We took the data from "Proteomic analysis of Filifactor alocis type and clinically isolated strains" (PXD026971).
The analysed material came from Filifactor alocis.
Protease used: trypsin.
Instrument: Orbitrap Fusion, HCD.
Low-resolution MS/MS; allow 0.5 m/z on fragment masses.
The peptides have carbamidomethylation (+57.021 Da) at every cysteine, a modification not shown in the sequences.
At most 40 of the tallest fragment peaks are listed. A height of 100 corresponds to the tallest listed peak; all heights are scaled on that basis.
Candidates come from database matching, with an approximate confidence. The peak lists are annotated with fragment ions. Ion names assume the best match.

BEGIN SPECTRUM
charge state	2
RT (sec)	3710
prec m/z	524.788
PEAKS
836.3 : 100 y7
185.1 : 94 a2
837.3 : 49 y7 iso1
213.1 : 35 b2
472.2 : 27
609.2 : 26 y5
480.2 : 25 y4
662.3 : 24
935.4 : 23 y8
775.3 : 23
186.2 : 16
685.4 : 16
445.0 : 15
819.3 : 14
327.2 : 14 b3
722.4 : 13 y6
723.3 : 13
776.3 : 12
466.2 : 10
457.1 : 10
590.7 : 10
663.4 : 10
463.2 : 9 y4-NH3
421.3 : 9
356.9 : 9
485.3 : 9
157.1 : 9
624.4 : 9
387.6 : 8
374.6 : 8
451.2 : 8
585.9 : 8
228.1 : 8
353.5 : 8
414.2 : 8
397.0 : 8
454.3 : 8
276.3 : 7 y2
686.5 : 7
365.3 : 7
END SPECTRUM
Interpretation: LVNLEGFEK
Confidence: high
Other contenders: nothing close
Modified residues: none
Formula: C48H77N11O15
Theoretical neutral mass: 1047.5601 Da
From protein: Spermidine/putrescine import ATP-binding protein PotA (potA, D6GPU7)
Taxon: Filifactor alocis
Neutral mass: 1047.561 Da